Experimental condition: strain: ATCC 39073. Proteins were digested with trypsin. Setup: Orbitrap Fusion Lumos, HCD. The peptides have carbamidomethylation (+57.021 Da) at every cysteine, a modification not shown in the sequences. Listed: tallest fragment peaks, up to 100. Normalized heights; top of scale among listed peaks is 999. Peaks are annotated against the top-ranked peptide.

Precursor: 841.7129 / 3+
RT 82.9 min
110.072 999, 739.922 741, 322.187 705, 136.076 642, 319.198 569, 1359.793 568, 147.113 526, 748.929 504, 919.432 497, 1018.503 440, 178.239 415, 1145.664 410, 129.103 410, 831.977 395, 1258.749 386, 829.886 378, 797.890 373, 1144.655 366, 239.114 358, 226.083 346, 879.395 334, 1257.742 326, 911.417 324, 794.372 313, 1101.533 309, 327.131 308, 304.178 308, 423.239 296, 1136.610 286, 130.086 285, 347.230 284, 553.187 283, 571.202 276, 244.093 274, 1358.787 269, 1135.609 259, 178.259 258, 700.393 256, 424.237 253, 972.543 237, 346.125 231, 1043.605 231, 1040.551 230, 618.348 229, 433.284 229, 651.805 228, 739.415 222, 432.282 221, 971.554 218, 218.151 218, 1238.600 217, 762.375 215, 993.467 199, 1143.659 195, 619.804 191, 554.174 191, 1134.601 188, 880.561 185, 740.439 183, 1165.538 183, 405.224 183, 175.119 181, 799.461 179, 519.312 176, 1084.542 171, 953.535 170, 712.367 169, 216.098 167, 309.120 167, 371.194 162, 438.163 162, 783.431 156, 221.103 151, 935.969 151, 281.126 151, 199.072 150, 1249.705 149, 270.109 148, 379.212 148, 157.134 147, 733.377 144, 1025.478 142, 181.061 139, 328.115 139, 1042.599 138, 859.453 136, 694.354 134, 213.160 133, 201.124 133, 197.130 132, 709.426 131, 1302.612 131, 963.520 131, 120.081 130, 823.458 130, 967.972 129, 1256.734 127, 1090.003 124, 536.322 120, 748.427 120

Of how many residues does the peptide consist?
The peptide is 23 residues long.

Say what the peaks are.
y1 at 147.11 | y3 at 347.23 | y6 at 618.35 | y7 at 733.38 | y9 at 919.43 | y10 at 1018.50 | y11 at 1165.54 | y12 at 1302.61 | y12++ at 651.81 | y15++ at 794.37 | y16++ at 829.89 | y17++ at 911.42 | y18++ at 967.97 | y19++ at 1025.48 | y20++ at 1090.00 | b2 at 244.09 | y1-H2O at 129.10 | y1-NH3 at 130.09 | y12-CH4SO at 1238.60 | y12-CH4SO++ at 619.80 | y15-CH4SO++ at 762.38 | y16-CH4SO++ at 797.89 | y18-CH4SO++ at 935.97 | b2-H2O at 226.08 | b3-H2O at 327.13 | b3-NH3 at 328.12 | b5-H2O at 571.20 | a2 at 216.10 | TED internal at 346.13 | immonium H at 110.07 | immonium Y at 136.08

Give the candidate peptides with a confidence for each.
ENTEDLYAGVEHM[Oxidation]VGEDAAESIK
ID confidence: near certain

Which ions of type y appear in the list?
y1, y3, y6, y7, y9, y10, y11, y12, y15, y16, y17, y18, y19 and y20.